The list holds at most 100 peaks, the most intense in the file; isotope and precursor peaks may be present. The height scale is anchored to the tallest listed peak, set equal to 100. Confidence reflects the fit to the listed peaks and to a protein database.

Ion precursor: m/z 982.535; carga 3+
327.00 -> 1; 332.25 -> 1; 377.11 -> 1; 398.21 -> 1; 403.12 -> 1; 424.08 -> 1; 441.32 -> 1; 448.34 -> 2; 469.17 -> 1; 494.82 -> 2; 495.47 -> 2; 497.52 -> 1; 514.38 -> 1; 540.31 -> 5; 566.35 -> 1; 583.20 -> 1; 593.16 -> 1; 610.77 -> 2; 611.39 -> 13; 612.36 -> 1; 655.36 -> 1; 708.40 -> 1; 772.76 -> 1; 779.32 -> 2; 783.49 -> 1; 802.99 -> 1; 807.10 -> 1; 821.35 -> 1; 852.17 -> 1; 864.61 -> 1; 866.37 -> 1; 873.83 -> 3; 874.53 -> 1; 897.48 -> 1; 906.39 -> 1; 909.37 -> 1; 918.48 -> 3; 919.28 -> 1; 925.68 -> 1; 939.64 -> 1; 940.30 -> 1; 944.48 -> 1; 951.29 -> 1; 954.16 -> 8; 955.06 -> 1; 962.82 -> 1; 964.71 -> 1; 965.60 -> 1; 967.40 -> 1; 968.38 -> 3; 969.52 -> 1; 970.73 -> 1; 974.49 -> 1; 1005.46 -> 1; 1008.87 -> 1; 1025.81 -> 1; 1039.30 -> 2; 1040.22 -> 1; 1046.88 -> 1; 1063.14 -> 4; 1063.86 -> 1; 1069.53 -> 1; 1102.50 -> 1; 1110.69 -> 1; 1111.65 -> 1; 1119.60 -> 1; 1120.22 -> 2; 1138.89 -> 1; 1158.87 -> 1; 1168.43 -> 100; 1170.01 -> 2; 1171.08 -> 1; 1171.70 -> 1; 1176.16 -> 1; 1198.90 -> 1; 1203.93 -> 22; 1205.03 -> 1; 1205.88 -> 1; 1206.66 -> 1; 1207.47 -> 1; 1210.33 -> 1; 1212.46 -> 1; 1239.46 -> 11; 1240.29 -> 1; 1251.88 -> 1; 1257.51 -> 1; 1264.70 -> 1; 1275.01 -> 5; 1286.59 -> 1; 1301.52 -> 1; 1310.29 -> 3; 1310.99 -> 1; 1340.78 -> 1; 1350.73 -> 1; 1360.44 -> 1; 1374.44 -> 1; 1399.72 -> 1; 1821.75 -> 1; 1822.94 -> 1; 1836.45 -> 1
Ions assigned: y18++ 918.48; y19++ 954.16; y21++ 1063.14; y23++ 1168.43; y24++ 1203.93; y25++ 1239.46; y26++ 1275.01; y27++ 1310.29; y27+++ 873.83; b5 540.31; b6 or y6-H2O 611.39
Top candidate: YYAAAAPIFAAPDAVLSDLGLLLDGKPGR - 0.90
Modified residues: none
Formula: C137H213N33O39
Monoisotopic mass: 2944.5698 Da
Backbone bonds with an ion: 8 of 28
Order taken from the database: P7-I8, F9-A10, P12-R29

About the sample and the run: Species listed for the study: Bathymodiolus thermophilus and Bathymodiolus azoricus. Sample details: material: gill tissue. Cleaved with trypsin. The fragment scans are low resolution (about ±0.5 m/z).